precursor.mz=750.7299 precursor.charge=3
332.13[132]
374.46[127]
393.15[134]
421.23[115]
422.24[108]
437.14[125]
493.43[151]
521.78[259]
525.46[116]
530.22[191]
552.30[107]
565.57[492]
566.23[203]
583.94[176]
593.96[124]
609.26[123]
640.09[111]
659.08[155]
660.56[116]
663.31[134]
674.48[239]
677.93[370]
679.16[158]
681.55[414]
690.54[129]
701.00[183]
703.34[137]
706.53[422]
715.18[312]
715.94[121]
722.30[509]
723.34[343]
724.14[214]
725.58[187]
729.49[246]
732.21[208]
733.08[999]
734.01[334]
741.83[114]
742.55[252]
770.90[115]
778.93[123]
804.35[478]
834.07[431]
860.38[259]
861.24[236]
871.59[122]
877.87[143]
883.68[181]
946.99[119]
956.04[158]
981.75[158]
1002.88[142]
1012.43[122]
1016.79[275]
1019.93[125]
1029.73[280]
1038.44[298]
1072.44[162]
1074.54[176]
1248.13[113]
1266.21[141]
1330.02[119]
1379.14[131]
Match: EGYAYPAVNVTTIEVINGALR [fairly high]
Modifications: none | Molecular formula: C101H160N26O32 | Monoisotopic mass: 2249.1692 Da | Source protein: Fructose-bisphosphate aldolase (Amuc_0721, B2UQ23) | Protein positions: 19-39 | Organism: Akkermansia muciniphila | Precursor neutral mass: 2249.168 Da | Residues whose order the peaks leave open: E1-A4, P6-V10, T11-I13, N17-R21
Fragment ions: b15 2+ at 804.35 | y16 2+ at 834.07 | b6 or b13-H2O 2+ at 681.55 | b20-H2O 2+ at 1029.73 | y7 at 742.55 | b5-H2O at 566.23 | y5 at 530.22 | y7-NH3 at 725.58 | b6-H2O at 663.31 | b3-H2O at 332.13 | b13 2+ at 690.54 | y11 2+ at 593.96 | y8 at 871.59 | b4 at 421.23

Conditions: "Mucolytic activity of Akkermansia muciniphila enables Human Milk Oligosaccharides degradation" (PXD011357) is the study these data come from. The sample derives from Akkermansia muciniphila ATCC BAA-835. The protein sample was treated with trypsin for digestion. Precursors were fragmented using CID; instrument: LTQ Orbitrap. Fragments were measured at unit resolution, so match them within 0.5 m/z.